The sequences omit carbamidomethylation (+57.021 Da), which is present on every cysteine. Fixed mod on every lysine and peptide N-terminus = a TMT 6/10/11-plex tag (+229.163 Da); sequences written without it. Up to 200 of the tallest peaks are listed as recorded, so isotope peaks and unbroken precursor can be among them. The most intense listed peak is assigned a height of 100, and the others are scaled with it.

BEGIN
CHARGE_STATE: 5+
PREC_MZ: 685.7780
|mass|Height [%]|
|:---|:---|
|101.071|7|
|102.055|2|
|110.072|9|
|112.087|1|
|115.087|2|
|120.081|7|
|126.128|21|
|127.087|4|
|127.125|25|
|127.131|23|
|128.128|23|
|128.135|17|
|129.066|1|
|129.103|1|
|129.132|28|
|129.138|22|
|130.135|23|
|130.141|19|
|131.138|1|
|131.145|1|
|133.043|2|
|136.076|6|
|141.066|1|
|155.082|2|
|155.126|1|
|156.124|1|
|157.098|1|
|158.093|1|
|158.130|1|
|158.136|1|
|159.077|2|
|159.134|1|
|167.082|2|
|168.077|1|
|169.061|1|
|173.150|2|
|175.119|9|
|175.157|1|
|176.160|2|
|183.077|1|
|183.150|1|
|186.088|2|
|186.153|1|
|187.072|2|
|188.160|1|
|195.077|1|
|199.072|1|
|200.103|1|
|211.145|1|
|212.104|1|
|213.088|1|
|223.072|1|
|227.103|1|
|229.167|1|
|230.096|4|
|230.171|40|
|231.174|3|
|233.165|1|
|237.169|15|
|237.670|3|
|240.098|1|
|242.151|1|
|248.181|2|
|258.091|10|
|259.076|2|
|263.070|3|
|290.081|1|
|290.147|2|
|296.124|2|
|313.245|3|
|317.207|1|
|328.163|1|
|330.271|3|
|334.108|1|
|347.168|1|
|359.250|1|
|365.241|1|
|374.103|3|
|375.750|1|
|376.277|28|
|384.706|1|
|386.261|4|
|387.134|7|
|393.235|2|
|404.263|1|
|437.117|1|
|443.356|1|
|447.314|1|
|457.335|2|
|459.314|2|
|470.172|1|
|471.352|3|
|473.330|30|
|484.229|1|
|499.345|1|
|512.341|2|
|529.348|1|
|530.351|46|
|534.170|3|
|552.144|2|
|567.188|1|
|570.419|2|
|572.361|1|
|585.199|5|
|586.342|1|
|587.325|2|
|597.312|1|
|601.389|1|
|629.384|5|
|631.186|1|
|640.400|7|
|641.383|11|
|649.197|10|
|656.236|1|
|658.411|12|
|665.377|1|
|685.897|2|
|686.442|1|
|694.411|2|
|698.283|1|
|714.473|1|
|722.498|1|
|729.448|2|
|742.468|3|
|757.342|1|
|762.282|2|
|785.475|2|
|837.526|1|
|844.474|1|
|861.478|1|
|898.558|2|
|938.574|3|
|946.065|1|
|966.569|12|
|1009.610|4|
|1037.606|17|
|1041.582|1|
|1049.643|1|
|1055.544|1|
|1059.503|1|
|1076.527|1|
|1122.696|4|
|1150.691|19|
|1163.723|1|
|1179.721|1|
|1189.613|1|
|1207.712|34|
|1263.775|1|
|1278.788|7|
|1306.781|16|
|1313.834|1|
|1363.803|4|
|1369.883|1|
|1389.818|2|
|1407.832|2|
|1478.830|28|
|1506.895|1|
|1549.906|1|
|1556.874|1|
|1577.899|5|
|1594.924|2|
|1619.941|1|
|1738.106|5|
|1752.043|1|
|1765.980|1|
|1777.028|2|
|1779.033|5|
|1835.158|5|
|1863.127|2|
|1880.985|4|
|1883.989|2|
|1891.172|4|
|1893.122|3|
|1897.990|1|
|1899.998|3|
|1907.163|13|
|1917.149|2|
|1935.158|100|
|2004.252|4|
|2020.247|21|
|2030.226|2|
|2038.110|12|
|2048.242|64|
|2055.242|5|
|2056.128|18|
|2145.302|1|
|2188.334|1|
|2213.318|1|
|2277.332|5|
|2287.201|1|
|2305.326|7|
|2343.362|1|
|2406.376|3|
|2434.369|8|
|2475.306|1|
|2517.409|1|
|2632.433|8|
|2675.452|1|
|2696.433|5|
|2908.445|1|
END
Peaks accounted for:
ion	m/z
b12+	1935.158
b13+	2048.242
y3+	530.351
cleaved tag	230.171
b7+	1207.712
y2+	473.330
y1+	376.277
b10+	1478.830
tag reporter	129.132
tag reporter	127.125
tag reporter	127.131
tag reporter	128.128
tag reporter	130.135
tag reporter	129.138
a13+	2020.247
tag reporter	126.128
tag reporter	130.141
b6+	1150.691
b5+	1037.606
tag reporter	128.135
b8+	1306.781
y2++	237.169
a12+	1907.163
b4+	966.569
y4+	658.411
y4-NH3+	641.383
internal PC	258.091
internal PCEM[Oxidation]D	649.197
b16+	2434.369
b18-CH4SO+	2632.433
b15+	2305.326
a8+	1278.788
y4-H2O+	640.400
immonium Q	101.071
internal PCE	387.134
immonium Y	136.076
b11+	1577.899
internal GDVK	629.384
b18+	2696.433
a15+	2277.332
b9+	1363.803
a6+	1122.696
internal PC-CO	230.096
internal GP-CO	127.087
a5+	1009.610
cleaved tag isotope	231.174
internal PCEM[Oxidation]	534.170
y2++ isotope	237.670
a16+	2406.376
internal M[Oxidation]D	263.070
a4+	938.574
internal KL	471.352
internal GP	155.082
internal VKL	570.419
immonium C(cam)	133.043
internal DA-CO	159.077
b13-H2O+	2030.226
immonium E	102.055
b1+	393.235
y5+	729.448
internal DA	187.072
internal VK	457.335
b12-H2O+	1917.149
internal QG	186.088
y3-H2O+	512.341
internal CEM[Oxidation]D	552.144
y6+	844.474
internal DVK	572.361
internal GV-CO	129.103
internal CE	290.081
internal AQ	200.103
tag reporter	131.138
internal QG-CO	158.093
internal LP-CO	183.150
internal M[Oxidation]DA	334.108
b17-CH4SO+	2517.409
b3+	837.526
tag reporter	131.145
a1+	365.241
y1-NH3+	359.250
b2++	375.750
internal KL-CO	443.356
internal LP	211.145
a7+	1179.721
a11+	1549.906
a2+	722.498
internal ALG	242.151
internal CEM[Oxidation]	437.117
internal GV	157.098
b14+	2145.302
Candidate: YKSEALGVGDVKLPCEM[Oxidation]DAQGPK
Confidence: very high
PTMs: oxidation on M17
Formula: C139[13C]16H254N32[15N]4O45S2
Mass error: -0.5 ppm
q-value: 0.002
Protein match: Testin (TES, Q9UGI8)
Organism: Homo sapiens
Precursor neutral mass: 3423.854 Da

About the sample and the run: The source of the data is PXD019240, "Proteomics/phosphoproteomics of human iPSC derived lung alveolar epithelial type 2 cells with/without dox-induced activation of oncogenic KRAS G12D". The sample derives from Homo sapiens. Sample details: strain: iPSC line with NKX2-1 GFP and SFTPC tdTomato reporters; material: iPSC-derived alveolar epithelial type 2 cells; genotype: doxycycline-inducible KRAS G12D in AAVS1; extract: whole proteome; tmt mix: doxycycline vs vehicle. Digestion was done with trypsin. The mass spectrometer was Q Exactive HF-X. These are deconvoluted peaks, so an ion of higher charge, the precursor included, can appear at its 1+ m/z.